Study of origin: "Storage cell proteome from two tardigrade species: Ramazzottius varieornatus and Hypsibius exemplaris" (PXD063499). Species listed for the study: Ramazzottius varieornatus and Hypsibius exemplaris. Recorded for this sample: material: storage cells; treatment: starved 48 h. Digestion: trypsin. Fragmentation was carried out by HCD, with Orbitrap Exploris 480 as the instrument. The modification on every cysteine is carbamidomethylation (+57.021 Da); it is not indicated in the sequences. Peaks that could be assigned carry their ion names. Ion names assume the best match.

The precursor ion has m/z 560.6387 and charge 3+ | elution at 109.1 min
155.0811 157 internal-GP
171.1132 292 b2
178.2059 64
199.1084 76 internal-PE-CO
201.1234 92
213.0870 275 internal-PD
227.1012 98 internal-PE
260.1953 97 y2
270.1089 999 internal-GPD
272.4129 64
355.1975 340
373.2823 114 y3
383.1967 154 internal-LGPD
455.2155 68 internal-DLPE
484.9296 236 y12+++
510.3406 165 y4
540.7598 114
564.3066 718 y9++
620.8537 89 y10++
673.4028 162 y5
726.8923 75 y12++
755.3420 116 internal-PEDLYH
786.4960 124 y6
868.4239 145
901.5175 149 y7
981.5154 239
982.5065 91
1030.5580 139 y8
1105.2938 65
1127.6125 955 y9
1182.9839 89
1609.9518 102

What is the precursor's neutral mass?
Computed: 1678.894 Da. Method: (m/z − 1.00728) × 3.

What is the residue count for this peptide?
Number of residues: 15.

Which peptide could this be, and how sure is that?
GLGPDLPEDLYHLIK
Conf.: confident, 99%